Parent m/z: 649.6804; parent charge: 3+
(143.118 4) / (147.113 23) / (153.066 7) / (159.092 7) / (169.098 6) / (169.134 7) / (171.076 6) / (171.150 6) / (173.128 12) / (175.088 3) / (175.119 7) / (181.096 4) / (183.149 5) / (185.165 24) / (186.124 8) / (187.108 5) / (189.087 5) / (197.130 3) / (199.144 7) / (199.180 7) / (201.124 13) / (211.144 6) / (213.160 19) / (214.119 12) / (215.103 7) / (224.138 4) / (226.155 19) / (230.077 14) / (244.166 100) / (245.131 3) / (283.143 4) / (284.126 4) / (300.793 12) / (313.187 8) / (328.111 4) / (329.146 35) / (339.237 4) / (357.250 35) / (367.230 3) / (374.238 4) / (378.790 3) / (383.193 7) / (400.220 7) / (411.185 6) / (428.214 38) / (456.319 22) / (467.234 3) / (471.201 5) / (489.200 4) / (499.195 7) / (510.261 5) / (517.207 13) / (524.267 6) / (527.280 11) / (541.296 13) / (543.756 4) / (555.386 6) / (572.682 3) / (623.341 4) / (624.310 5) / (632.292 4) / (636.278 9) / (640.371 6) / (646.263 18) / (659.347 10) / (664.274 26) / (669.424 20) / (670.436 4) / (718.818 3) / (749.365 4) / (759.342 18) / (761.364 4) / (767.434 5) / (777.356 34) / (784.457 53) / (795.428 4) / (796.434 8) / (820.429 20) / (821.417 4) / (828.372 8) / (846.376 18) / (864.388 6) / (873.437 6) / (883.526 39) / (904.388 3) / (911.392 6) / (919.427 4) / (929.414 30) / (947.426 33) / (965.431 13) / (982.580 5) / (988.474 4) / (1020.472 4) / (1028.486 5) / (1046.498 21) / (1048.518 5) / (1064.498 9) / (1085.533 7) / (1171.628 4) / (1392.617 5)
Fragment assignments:
y1 +K: 147.113
y2 +P: 244.166
y3 +L: 357.250
y4 +V: 456.319
y5 +V: 555.386
y6 +N: 669.424
y7 +D: 784.457
y8 +V: 883.526
b4: 517.207
b5 +F: 664.274
b6 +L: 777.356
b7 +S: 864.388
b8 +T: 965.431
b9 +V: 1064.498
y2-H2O: 226.155
y3-H2O: 339.237
y7-NH3: 767.434
b4-H2O: 499.195
b5-H2O: 646.263
b6-H2O: 759.342
b7-H2O: 846.376
b8-H2O: 947.426
b9-H2O: 1046.498
a2: 189.087
a5: 636.278
a6: 749.365
internal VV-CO: 171.150
internal LS-CO: 173.128
internal LP-CO: 183.149
internal VL-CO: 185.165
internal NV-CO: 186.124
internal VD-CO: 187.108
internal VV: 199.144
internal LS: 201.124
internal LP: 211.144
internal VL: 213.160
internal NV: 214.119
internal VD: 215.103
internal DN: 230.077
internal NVV: 313.187
internal VDN: 329.146
internal VVDN: 428.214
Peptide call: ESYHFLSTVVDNVVLPK
ID confidence: very strong
Modified residues: none; Chemical formula: C90H139N21O27; Theoretical neutral mass: 1946.0149 Da; Precursor error: +2.3 ppm; Explained intensity: 69%; Cleavages seen: 13 of 16; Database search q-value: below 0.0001; Protein: Liver carboxylesterase 1F (Ces1f, Q64573); Location: 313-329; Organism: Rattus norvegicus; Order taken from the database: E1-H4

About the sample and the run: Taxon: Rattus norvegicus. Recorded for this sample: strain: Sprague-Dawley; material: liver; treatment: none (standard diet alone); dose: 0 mg/kg body weight; medium: standard diet; time: 12 weeks. Digestion of the proteins employed trypsin. Precursors were fragmented using HCD; instrument: Q Exactive.